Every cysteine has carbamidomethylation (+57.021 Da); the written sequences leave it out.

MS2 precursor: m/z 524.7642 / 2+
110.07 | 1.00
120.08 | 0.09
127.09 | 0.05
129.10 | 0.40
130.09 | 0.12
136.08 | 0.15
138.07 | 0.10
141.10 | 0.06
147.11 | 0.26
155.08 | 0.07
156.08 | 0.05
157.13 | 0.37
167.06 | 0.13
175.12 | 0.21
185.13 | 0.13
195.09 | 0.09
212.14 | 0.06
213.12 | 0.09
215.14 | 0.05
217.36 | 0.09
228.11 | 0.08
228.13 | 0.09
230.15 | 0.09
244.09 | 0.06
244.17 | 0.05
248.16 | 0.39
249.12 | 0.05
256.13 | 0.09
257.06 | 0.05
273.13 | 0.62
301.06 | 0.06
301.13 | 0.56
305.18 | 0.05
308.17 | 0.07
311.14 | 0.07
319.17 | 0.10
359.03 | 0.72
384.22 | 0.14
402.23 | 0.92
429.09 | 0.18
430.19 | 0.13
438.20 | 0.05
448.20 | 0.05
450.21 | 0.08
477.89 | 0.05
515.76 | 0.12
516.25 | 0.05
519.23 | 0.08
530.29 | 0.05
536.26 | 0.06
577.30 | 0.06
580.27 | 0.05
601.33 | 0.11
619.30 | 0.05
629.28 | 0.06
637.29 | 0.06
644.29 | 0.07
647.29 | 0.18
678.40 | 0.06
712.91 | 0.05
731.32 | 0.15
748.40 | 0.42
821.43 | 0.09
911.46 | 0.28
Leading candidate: HYFAQPGTK
Probability: 99%
Chemical formula: C49H69N13O13; Theoretical neutral mass: 1047.5138 Da; Mass error: +0.1 ppm; Explained intensity: 64%; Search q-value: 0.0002; Source protein: WD40-repeat-containing subunit of the 18S rRNA processing complex (A0A0F7SH59); Protein's organism: Phaffia rhodozyma; Neutral mass: 1047.514 Da; Order not fixed by the main ion series: none
Marked peaks:
mz,ion
147.11,y1
248.16,y2
305.18,y3
402.23,y4
530.29,y5
601.33,y6
748.40,y7
911.46,y8
301.13,b2
448.20,b3
519.23,b4
647.29,b5
129.10,y1-H2O
130.09,y1-NH3
230.15,y2-H2O
384.22,y4-H2O
430.19,b3-H2O
629.28,b5-H2O
273.13,a2
619.30,a5
515.76,prec-H2O²⁺
516.25,prec-NH3²⁺
127.09,int. PG-CO
155.08,int. PG
256.13,int. PGT
311.14,int. YF
110.07,imm(H)
120.08,imm(F)
136.08,imm(Y)

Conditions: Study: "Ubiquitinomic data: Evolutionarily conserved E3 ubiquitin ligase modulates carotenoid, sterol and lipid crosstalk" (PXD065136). organism=Phaffia rhodozyma. Digest: trypsin. Fragment spectra were generated by HCD and measured on Q Exactive HF-X.